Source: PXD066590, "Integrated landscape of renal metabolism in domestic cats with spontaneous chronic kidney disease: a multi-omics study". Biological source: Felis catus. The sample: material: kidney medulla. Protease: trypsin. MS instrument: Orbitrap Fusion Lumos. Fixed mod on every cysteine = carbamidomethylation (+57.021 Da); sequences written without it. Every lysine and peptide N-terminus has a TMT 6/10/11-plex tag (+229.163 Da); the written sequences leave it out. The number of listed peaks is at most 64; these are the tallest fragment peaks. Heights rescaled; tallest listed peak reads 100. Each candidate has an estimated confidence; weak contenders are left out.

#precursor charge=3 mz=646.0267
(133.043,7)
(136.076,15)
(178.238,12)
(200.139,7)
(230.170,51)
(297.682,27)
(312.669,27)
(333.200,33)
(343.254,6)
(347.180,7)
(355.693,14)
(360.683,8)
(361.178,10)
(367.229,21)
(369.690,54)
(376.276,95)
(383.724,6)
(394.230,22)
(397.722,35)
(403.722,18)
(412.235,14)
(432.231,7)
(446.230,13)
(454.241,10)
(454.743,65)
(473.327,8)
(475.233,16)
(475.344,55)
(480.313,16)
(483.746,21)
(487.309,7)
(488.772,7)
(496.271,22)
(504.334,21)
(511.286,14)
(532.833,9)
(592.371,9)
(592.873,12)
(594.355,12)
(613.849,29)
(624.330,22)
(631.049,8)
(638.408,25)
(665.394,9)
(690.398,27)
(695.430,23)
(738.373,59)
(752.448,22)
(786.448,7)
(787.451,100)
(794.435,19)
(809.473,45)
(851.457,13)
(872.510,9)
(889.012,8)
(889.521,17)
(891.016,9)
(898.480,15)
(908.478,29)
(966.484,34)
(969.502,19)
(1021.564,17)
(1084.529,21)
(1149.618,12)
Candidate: IHNAENIQPGEQK (99%)
Modifications: only the fixed ones
Calculated mass: 1935.0580 Da
Error: +0.2 ppm
Explained intensity: 46%
Bond coverage: 11 of 12
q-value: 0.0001
Measured neutral mass: 1935.058 Da
Order not shown by the fragments: G10-E11
Fragment assignments: 787.451 (y(5)) | 376.276 (y(1)) | 454.743 (b(6) 2+) | 230.170 (whole tag) | 397.722 (b(5) 2+) | 333.200 (b(4) 2+) | 908.478 (b(6)) | 690.398 (y(4)) | 297.682 (b(3) 2+) | 394.230 (y(5) 2+) | 504.334 (y(2)) | 794.435 (b(5)) | 1021.564 (b(7)) | 480.313 (b(2)) | 898.480 (y(6)-NH3) | 511.286 (b(7) 2+) | 446.230 (b(6)-NH3 2+) | 1149.618 (b(8)) | 594.355 (b(3)) | 665.394 (b(4)) | 487.309 (y(2)-NH3) | 343.254 (b(1))
Probably mixed in: HEQNIDCGGGYVK (3+, m/z 645.66): 475.344 (y(2)) | 496.271 (b(2)) | 624.330 (b(3)) | 638.408 (y(3)) | 695.430 (y(4)) | 738.373 (b(4)) | 752.448 (y(5)) | 809.473 (y(6)) | 851.457 (b(5)) | 966.484 (b(6)) | 969.502 (y(7)) | 1084.529 (y(8))